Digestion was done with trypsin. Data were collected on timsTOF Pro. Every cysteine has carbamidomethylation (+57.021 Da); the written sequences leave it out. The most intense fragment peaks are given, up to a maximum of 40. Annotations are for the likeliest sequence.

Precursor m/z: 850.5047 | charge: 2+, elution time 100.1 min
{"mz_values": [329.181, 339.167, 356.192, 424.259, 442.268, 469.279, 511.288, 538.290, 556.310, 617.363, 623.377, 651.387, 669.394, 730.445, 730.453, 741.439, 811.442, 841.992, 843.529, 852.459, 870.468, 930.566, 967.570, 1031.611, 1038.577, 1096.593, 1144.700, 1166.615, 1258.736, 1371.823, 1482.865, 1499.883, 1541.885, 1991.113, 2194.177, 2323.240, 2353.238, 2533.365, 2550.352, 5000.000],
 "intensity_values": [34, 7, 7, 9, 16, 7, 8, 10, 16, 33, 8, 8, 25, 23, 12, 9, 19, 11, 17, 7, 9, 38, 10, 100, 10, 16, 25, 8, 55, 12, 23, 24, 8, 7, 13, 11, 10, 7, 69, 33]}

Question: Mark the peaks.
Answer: 329.18 -> b(3)+; 356.19 -> internal-QIN; 424.26 -> b(4)-H2O+; 442.27 -> b(4)+; 469.28 -> internal-IQIN; 556.31 -> b(5)+; 617.36 -> y(5)+; 651.39 -> b(6)-H2O+; 669.39 -> b(6)+; 730.45 -> y(6)+; 741.44 -> y(13)-H2O++; 841.99 -> precursor-NH3++; 843.53 -> y(7)+; 930.57 -> y(8)+; 1031.61 -> y(9)+; 1144.70 -> y(10)+; 1258.74 -> y(11)+; 1371.82 -> y(12)+; 1482.87 -> y(13)-NH3+; 1499.88 -> y(13)+

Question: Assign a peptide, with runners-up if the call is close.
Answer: SIQINITSLLSELLR [near certain, 99%]

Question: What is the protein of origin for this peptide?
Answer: Uncharacterized protein (EDS130_LOCUS31295, A0A815EKZ3, Adineta ricciae), residues 201 to 215 (other genes whose proteins hold it: 1).

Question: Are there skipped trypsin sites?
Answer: No site was missed.